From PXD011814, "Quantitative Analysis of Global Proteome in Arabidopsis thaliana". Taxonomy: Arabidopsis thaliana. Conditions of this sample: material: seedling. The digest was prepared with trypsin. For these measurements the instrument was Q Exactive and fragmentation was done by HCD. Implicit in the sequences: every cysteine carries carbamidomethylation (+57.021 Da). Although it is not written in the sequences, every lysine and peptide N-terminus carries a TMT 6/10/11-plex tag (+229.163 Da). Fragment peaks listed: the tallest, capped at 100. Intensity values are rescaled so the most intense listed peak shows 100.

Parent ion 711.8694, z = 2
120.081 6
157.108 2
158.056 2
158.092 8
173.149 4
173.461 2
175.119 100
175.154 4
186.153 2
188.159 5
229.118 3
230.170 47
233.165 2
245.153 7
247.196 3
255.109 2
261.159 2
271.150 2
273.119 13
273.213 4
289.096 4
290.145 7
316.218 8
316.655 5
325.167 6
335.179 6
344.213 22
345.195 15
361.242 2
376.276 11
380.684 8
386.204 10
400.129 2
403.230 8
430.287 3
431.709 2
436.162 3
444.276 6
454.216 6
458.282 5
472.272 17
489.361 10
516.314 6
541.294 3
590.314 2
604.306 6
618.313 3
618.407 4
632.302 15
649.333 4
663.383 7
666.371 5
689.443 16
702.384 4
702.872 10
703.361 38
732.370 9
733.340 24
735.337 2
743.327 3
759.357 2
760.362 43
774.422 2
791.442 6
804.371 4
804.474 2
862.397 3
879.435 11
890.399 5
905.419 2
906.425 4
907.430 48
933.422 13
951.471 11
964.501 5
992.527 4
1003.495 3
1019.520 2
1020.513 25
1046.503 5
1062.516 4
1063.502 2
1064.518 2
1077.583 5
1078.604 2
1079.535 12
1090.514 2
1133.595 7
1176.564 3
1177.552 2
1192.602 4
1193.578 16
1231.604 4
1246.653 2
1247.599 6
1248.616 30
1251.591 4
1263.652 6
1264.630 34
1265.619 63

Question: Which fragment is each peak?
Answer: 175.119 y1 +R, 290.145 y2 +D, 403.230 y3 +L, 516.314 y4 +I, 663.383 y5 +F, 791.442 y6 +Q, 951.471 y7 +C, 1079.535 y8 +Q, 344.213 b1 +N, 472.272 b2 +Q, 632.302 b3 +C, 760.362 b4 +Q, 907.430 b5 +F, 1020.513 b6 +I, 1133.595 b7 +L, 1248.616 b8 +D, 157.108 y1-H2O, 158.092 y1-NH3, 273.119 y2-NH3, 386.204 y3-NH3, 743.327 b4-NH3, 890.399 b5-NH3, 1003.495 b6-NH3, 1231.604 b8-NH3, 316.218 a1, 444.276 a2, 604.306 a3, 732.370 a4, 879.435 a5, 702.872 p-H2O²⁺, 703.361 p-NH3²⁺, 229.118 int(LD), 233.165 int(FI-CO), 261.159 int(FI), 289.096 int(QC), 436.162 int(CQF), 120.081 immonium F, 230.170 intact tag

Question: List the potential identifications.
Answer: NQCQFILDR
Confidence: 0.99

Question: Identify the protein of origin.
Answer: Peroxidase 34 (PER34, Q9SMU8), residues 205 to 213; number of other genes with the same peptide: 3.